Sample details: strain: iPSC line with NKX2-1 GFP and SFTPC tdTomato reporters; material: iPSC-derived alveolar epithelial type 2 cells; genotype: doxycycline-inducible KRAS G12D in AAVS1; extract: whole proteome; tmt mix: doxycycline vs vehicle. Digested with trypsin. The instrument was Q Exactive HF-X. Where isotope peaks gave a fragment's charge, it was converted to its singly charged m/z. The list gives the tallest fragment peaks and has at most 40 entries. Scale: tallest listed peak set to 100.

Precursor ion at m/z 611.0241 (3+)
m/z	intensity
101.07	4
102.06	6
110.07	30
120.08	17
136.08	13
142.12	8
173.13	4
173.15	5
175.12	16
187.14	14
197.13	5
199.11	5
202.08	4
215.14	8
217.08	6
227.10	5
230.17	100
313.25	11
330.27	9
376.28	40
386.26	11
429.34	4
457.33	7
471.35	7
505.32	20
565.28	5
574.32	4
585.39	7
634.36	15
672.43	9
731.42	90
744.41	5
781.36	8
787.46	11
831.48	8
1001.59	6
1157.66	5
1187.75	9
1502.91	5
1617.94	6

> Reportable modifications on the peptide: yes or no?
Yes. Modification list: a TMT 6/10/11-plex tag on K7 and a TMT 6/10/11-plex tag on K12.

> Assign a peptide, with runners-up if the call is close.
LTDSNLK(+229.16)VPEEK(+229.16), 99%

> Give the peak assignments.
imm E = 102.06; a2 = 187.14; b2-H2O = 197.13; b2 = 215.14; cleaved tag = 230.17; y1 = 376.28; y2 = 505.32; int. NLK(+229.16) = 585.39; y3 = 634.36; int. SNLK(+229.16) = 672.43; y4 = 731.42; b7 = 1001.59; y6 = 1187.75

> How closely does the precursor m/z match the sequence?
Referenced to the computed m/z of 611.0241, the error is 0.0 ppm.

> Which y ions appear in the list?
y1, y2, y3, y4 and y6.

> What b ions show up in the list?
b2 and b7.

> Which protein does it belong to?
PHD finger protein 3 (PHF3, Q92576), residues 943 to 954.